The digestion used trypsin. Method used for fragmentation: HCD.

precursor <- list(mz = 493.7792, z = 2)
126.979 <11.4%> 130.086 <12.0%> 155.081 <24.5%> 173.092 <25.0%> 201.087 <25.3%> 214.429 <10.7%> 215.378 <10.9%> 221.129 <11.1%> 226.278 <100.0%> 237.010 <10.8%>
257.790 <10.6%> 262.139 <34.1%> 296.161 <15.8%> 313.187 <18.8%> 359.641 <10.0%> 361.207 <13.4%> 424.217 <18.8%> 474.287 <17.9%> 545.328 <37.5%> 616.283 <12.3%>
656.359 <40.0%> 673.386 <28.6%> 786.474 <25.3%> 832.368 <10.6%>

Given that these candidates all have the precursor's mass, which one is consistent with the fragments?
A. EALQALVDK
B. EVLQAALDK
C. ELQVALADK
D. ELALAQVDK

Answer: A (EALQALVDK). Ion matches (b and y): 7 for A, 1 for B, 1 for C and 3 for D.

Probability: 0.99
Labelled peaks: y1-NH3 130.09 | a2 173.09 | b2 201.09 | y2 262.14 | b3-H2O 296.16 | internal ALQ 313.19 | y3 361.21 | b4-H2O 424.22 | y4 474.29 | y5 545.33 | y6-NH3 656.36 | y6 673.39 | y7 786.47